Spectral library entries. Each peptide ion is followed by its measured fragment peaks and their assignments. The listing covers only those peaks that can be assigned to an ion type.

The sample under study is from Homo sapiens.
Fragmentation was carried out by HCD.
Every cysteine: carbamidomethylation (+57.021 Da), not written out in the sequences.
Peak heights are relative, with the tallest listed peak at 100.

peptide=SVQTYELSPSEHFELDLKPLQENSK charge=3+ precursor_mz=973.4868
129.102 20 y1-H2O
136.075 16 immonium Y
159.112 45 a2
187.107 32 b2
230.113 19 y4-H2O^2+
293.113 6 int(YE)
315.166 27 b3
348.186 11 y3
398.201 25 b4-H2O
416.213 29 b4
477.230 6 y4
528.805 5 y9^2+
561.266 14 b5-H2O
690.313 7 b6-H2O
803.388 5 b7-H2O
815.422 100 y7
849.446 13 y14^2+
849.945 15 y14^2+ M+1
905.451 15 y15-NH3^2+
943.517 17 y8
997.005 5 y17-H2O^2+
1006.008 85 y17^2+
1040.510 7 y18-H2O^2+
1049.526 82 y18^2+
1056.603 38 y9
1097.549 5 y19-NH3^2+
1106.067 34 y19^2+
1106.568 60 y19^2+ M+1
1161.582 18 y20-H2O^2+
1170.591 56 y20^2+
1252.122 41 y21^2+
1302.644 42 y22^2+
1358.165 7 y23-NH3^2+
1358.656 19 y23-NH3^2+ M+1
Match probability: 99%

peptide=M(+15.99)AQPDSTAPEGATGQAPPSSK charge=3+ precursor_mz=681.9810
169.096 3 int(AP)
186.086 3 int(GQ)
191.084 3 a2
199.107 9 int(PE-CO)
219.079 12 b2
227.102 18 int(PE)
234.144 6 y2
283.139 9 b3-CH4SO
284.123 19 int(PEG)
287.134 6 int(TGQ)
330.110 3 b3-NH3
347.137 39 b3
348.685 3 y7-H2O^2+
355.160 9 int(APEG)
418.227 13 y4
456.208 6 int(PEGAT)
472.202 5 int(PDSTA)
497.269 7 y5-H2O
515.281 100 y5
559.215 3 b5
586.318 28 y6
604.797 16 y13-H2O^2+
613.802 36 y13^2+
697.350 5 y7-NH3
714.376 6 y7
729.283 7 b7-H2O
747.293 4 b7
754.335 8 b8-CH4SO
771.397 35 y8
800.324 13 b8-H2O
818.332 32 b8
872.445 24 y9
943.480 6 y10
982.492 4 y11-H2O
1000.504 18 y11
1172.476 4 b12
1208.591 8 y13-H2O
1226.601 12 y13
Match probability: 99%

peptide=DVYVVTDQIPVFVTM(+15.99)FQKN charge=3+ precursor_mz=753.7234
101.071 16 immonium Q
120.081 45 immonium F
133.061 11 y1
136.076 100 immonium Y
169.133 44 int(PV-CO)
173.128 6 int(VT-CO)
187.108 69 a2
197.128 31 int(PV)
199.145 4 int(VV)
201.122 19 int(VT)
211.144 4 int(IP)
215.103 39 b2
217.082 11 int(TD)
235.145 15 int(VY-CO)
244.093 20 int(DQ)
244.130 8 y2-NH3
249.090 8 int(TM(+15.99))
261.156 19 y2
263.139 20 int(VY)
276.135 7 int(FQ)
344.198 22 int(PVF)
345.140 34 int(TDQ)
372.187 8 y3-NH3
378.166 72 b3
443.267 13 int(PVFV)
444.207 18 int(VTDQ)
449.238 7 a4
458.223 8 int(TDQI)
477.235 43 b4
536.284 8 y4
544.314 4 int(PVFVT)
576.303 14 b5
677.343 8 b6
683.313 6 y5
784.358 16 y6
883.435 5 y7
966.503 16 y8-CH4SO
1030.494 21 y8
1162.623 23 y10-CH4SO
1226.615 26 y10
Match probability: 99%

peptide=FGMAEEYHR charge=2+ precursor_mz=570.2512
110.071 49 immonium H
120.081 86 immonium F
136.075 43 immonium Y
175.119 51 y1
177.102 11 a2
205.097 29 b2
312.176 15 y2
336.136 12 b3
402.682 6 y6^2+
468.202 12 y7^2+
475.238 28 y3
496.715 19 y8^2+
604.282 31 y4
715.311 6 y5-H2O
733.324 67 y5
786.349 5 y6-H2O
804.361 100 y6
935.401 29 y7
992.426 42 y8
Match probability: 99%